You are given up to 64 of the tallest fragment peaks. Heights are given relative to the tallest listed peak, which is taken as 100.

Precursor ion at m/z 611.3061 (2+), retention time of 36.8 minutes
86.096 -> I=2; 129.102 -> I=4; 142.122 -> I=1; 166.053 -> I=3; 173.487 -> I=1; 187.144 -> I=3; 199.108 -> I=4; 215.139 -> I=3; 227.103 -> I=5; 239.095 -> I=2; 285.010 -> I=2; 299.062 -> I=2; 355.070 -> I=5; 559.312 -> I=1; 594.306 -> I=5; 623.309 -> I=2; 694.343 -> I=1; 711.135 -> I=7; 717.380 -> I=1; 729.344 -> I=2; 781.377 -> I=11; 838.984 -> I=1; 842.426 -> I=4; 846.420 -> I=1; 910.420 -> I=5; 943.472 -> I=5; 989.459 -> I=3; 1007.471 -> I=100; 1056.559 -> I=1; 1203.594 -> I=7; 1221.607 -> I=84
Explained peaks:
166.053: y1 +M(ox)
623.309: y5
694.343: y6 +A
781.377: y7 +S
910.420: y8 +E
1007.471: y9 +P
215.139: b2 +LT
943.472: b9
1056.559: b10 +L
559.312: y5-64
717.380: y7-64
846.420: y8-64
989.459: y9-18
187.144: a2
1221.607: precursor
199.108: int. TP
227.103: int. PE
86.096: L/I immonium
Possible peptides:
1. LTPESAKTDLM(ox) (confident, 99%)
Elemental formula: C51H88N12O20S | Precursor mass error: +1.5 ppm | Share of listed intensity explained: 84% | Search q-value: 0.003

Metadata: Source organism: Homo sapiens. Sample conditions: run type: fraction series; strain: SK-N-MC expressing HLA-A*02:01; material: cells; health: Ewing sarcoma; treatment: untreated; extract: HLA class I peptides (bb7.2 immunoprecipitation); fraction: 7. No digest: the peptides were measured without adding a protease. The instrument in this experiment was Orbitrap Fusion.